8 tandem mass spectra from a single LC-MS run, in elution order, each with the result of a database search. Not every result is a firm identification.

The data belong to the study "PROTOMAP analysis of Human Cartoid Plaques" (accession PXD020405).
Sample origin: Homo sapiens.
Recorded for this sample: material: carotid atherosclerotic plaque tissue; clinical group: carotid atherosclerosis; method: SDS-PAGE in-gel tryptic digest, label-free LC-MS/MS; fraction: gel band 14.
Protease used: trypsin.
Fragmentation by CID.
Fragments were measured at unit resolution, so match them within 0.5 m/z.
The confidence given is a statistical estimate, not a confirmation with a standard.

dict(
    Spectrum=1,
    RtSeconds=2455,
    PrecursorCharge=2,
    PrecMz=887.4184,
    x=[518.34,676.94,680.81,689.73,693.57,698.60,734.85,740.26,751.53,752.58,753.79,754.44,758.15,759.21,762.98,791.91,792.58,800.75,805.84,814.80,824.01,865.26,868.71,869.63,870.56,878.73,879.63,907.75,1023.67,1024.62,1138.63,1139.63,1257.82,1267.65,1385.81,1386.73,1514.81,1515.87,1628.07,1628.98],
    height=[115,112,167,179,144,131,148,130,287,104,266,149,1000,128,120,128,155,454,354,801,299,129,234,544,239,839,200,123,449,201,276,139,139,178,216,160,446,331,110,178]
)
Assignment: YSQKEDRYE[Carbamidomethyl]EEIK, moderate
Fragment annotation:
518.34  y4
693.57  b10²⁺
698.60  y10²⁺
751.53  b6
752.58  b6 M+1
758.15  b11²⁺
805.84  y12²⁺ or b12-H2O²⁺
814.80  b12²⁺
878.73  parent-H2O²⁺
907.75  b7
1023.67  y7
1024.62  y7 M+1
1138.63  y8
1139.63  y8 M+1
1267.65  y9
1385.81  b10
1386.73  b10 M+1
1514.81  b11
1515.87  b11 M+1
1628.07  b12

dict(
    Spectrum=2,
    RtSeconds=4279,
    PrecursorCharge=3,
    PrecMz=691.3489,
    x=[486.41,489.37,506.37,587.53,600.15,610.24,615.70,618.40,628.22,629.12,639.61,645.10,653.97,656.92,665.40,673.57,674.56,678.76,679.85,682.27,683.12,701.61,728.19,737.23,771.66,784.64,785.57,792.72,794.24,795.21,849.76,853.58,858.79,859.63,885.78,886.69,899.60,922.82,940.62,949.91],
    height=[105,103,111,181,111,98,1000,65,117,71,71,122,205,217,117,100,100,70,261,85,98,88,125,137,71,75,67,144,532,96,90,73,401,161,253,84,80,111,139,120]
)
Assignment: LDKENALDRAEQAEAE[Methyl]QK, moderate or LDKENALDRAEQAE[Methyl]AEQK, very weak
Too few site-determining ions to place the modification firmly.
Fragment annotation (best match):
486.41  b4
489.37  y4
587.53  y10²⁺
615.70  y16³⁺
618.40  y5
645.10  y11²⁺
653.97  y17³⁺
701.61  y12²⁺
728.19  b13²⁺ or y13-H2O²⁺
737.23  y13²⁺
784.64  b7
792.72  b14²⁺
794.24  y14²⁺
858.79  y15²⁺
922.82  y16²⁺

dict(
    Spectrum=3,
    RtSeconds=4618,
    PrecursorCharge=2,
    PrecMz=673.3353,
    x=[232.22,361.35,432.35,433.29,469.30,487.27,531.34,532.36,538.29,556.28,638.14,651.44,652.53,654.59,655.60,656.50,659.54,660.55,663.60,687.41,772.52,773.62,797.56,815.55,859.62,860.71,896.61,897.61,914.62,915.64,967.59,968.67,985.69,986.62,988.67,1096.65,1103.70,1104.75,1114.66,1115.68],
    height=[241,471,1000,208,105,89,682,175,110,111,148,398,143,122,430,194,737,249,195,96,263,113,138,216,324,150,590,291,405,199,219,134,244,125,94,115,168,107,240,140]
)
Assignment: unassigned

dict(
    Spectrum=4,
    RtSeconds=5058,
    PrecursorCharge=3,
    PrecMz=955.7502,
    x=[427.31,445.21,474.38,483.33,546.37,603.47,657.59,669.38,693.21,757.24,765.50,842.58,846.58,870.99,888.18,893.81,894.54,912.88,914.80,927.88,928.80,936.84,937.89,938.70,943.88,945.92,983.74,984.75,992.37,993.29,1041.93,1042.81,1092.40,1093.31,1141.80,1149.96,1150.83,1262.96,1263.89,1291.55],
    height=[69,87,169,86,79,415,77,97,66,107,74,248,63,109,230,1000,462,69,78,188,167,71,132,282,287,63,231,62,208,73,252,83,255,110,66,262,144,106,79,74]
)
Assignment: EGPGPEDTVQDNLGAAGAEEEQ[Deamidated]EEHQK, very weak or EGPGPEDTVQDNLGAAGAEEEQEEHQ[Deamidated]K, very weak or EGPGPEDTVQDN[Deamidated]LGAAGAEEEQEEHQK, very weak
Too few site-determining ions to place the modification firmly.
Fragment annotation (best match):
693.21  y12²⁺
757.24  y14²⁺
765.50  b8-H2O
842.58  y23³⁺
870.99  y16²⁺
893.81  y25³⁺
912.88  y26³⁺
992.37  y18²⁺ or b10-H2O
1041.93  y19²⁺
1092.40  y20²⁺
1149.96  y21²⁺
1262.96  y23²⁺
1291.55  y24²⁺

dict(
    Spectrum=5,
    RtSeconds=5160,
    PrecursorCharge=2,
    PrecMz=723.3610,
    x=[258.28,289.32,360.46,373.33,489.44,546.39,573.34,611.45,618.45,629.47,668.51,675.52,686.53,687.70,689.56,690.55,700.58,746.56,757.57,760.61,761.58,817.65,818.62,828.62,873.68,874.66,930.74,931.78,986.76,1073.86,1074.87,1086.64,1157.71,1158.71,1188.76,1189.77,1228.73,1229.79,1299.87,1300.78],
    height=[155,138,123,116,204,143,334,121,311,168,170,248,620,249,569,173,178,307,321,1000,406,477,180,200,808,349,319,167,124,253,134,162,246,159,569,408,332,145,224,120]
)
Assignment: AE[Carbamidomethyl]DSLLAAEEAAAK, weak or [Carbamidomethyl]-AEDSLLAAEEAAAK, very weak
Too few site-determining ions to place the modification firmly.
Fragment annotation (best match):
258.28  b2
289.32  y3
360.46  y4
373.33  b3
489.44  y5
573.34  b5
618.45  y6
668.51  b6-H2O
686.53  b6
687.70  b6 M+1
689.56  y7
690.55  y7 M+1
757.57  b7
760.61  y8
761.58  y8 M+1
828.62  b8
873.68  y9
874.66  y9 M+1
986.76  y10
1073.86  y11
1074.87  y11 M+1
1086.64  b10
1157.71  b11
1158.71  b11 M+1
1188.76  y12
1189.77  y12 M+1
1228.73  b12
1229.79  b12 M+1
1299.87  b13
1300.78  b13 M+1

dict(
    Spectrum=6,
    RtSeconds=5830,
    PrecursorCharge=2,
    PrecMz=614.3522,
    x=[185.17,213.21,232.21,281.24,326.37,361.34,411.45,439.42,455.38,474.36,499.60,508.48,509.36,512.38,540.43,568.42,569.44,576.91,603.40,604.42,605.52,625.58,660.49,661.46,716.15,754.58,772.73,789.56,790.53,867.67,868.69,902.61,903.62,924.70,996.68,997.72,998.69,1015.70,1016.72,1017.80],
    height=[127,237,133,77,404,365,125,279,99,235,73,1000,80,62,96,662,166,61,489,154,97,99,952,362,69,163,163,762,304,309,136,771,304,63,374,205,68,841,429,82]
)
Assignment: no reliable match

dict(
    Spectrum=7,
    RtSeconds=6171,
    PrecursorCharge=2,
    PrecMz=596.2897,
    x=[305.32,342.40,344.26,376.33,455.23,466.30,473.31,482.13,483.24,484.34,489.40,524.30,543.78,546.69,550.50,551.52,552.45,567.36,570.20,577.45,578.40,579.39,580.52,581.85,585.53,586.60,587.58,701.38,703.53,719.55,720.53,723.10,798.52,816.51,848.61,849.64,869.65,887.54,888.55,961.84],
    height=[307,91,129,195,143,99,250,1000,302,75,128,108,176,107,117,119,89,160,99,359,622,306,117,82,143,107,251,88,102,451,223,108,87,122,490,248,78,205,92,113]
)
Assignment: DDLEETLASAK, very strong
Monoisotopic mass: 1190.5667 Da | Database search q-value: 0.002
Fragment annotation:
305.32  y3
344.26  b3
376.33  y4
455.23  b4-H2O
473.31  b4
489.40  y5
587.58  parent-H2O²⁺
703.53  b6
719.55  y7
720.53  y7 M+1
798.52  b7-H2O
816.51  b7
848.61  y8
849.64  y8 M+1
869.65  b8-H2O
887.54  b8
888.55  b8 M+1

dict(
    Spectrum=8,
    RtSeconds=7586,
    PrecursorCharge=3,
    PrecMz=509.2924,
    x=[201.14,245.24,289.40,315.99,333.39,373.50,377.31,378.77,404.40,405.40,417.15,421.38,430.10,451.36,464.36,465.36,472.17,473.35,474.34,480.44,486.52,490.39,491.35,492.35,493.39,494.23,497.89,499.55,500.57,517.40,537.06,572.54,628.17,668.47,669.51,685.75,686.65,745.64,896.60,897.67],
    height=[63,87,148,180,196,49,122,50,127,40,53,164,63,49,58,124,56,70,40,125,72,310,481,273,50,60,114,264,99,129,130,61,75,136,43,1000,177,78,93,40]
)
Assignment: GVDEAT[Dehydrated]IIDILTKR, weak or GVDE[Dehydrated]ATIIDILTKR, very weak or GVD[Dehydrated]EATIIDILTKR, very weak
Too few site-determining ions to place the modification firmly.
From protein: Annexin A1 (ANXA1, P04083) | Species: Homo sapiens
Fragment annotation (best match):
315.99  y5²⁺
373.50  y6²⁺
404.40  y3
405.40  y3 M+1
430.10  y7²⁺
486.52  y8²⁺
490.39  y13³⁺
499.55  y4-H2O
500.57  y4-H2O M+1
517.40  y4
628.17  y11²⁺
668.47  b7
669.51  b7 M+1
685.75  y12²⁺
745.64  y6
896.60  b9
897.67  b9 M+1